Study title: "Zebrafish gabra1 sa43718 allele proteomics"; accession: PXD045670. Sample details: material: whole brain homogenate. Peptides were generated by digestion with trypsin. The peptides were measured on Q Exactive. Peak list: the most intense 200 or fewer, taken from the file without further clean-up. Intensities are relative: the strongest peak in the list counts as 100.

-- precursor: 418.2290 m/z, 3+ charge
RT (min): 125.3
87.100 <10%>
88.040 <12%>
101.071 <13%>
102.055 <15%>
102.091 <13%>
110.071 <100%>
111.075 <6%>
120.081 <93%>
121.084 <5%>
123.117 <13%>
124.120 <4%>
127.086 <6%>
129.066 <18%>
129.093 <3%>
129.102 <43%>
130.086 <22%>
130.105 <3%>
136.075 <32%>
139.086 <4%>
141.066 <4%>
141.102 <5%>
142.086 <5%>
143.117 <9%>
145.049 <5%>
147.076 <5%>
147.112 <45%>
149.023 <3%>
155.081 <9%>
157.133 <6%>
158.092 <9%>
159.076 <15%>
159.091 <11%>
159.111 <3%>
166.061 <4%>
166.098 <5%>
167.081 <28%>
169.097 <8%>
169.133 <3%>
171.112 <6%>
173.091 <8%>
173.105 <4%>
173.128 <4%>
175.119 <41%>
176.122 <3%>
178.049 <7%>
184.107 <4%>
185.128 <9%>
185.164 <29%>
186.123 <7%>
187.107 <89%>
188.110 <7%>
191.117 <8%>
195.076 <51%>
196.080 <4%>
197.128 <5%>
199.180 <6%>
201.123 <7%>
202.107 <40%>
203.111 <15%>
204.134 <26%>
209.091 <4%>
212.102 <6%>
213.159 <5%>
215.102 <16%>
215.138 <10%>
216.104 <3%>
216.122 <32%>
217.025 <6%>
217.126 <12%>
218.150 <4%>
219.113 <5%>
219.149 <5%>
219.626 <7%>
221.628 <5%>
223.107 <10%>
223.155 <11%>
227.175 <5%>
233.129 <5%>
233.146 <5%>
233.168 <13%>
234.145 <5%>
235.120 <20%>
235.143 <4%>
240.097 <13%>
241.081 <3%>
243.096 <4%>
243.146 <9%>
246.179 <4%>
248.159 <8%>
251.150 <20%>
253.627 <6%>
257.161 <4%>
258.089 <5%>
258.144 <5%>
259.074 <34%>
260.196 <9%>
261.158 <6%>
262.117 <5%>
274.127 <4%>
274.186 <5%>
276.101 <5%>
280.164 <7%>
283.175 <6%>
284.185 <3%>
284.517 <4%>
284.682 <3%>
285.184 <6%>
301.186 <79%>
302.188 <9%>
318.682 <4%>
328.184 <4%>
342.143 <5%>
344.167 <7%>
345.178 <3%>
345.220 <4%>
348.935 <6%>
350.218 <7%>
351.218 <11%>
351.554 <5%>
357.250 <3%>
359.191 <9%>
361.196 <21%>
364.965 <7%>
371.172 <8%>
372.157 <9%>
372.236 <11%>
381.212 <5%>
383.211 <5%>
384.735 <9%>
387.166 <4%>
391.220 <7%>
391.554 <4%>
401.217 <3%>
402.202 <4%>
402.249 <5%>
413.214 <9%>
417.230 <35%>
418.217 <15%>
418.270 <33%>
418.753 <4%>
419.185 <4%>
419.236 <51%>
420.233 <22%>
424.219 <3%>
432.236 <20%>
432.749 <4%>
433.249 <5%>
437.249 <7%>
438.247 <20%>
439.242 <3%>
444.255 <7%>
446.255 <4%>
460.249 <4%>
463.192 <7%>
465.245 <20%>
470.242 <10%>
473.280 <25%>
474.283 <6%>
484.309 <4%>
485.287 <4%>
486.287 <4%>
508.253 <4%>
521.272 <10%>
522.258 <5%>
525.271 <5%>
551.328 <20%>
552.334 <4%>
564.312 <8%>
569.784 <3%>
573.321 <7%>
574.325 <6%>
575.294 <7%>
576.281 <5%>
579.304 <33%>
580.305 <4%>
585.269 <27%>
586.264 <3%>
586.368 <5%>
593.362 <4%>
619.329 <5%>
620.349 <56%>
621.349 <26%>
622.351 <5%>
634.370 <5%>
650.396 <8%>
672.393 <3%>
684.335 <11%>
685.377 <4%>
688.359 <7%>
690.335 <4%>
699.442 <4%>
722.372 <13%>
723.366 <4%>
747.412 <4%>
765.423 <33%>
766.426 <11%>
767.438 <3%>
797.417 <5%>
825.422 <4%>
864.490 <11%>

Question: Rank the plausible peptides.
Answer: QM[Oxidation]IVDVLHPGK
Chance of being right: 99%

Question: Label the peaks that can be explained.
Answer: 88.040 = Imm-D | 101.071 = a1 | 110.071 = Imm-H | 111.075 = Imm-H isotope | 129.102 = y1-H2O | 130.086 = y1-NH3 | 130.105 = y1-H2O isotope | 147.112 = y1 | 186.123 = y2-H2O | 187.107 = y2-NH3 | 188.110 = y2-NH3 isotope | 204.134 = y2 | 212.102 = b2-CH4SO | 219.626 = y4^2+ | 258.089 = b2-H2O | 259.074 = b2-NH3 | 276.101 = b2 | 283.175 = y3-H2O | 301.186 = y3 | 302.188 = y3 isotope | 328.184 = internal IVD | 350.218 = internal VLH | 371.172 = b3-H2O | 372.157 = b3-NH3 | 420.233 = y4-H2O | 432.749 = y8^2+ | 433.249 = y8^2+ isotope | 438.247 = y4 | 465.245 = internal DVLH | 470.242 = b4-H2O | 525.271 = b9^2+ | 551.328 = y5 | 552.334 = y5 isotope | 585.269 = b5-H2O | 650.396 = y6 | 684.335 = b6-H2O | 747.412 = y7-H2O | 765.423 = y7 | 766.426 = y7 isotope | 797.417 = b7-H2O | 864.490 = y8

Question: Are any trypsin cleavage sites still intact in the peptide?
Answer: It has none.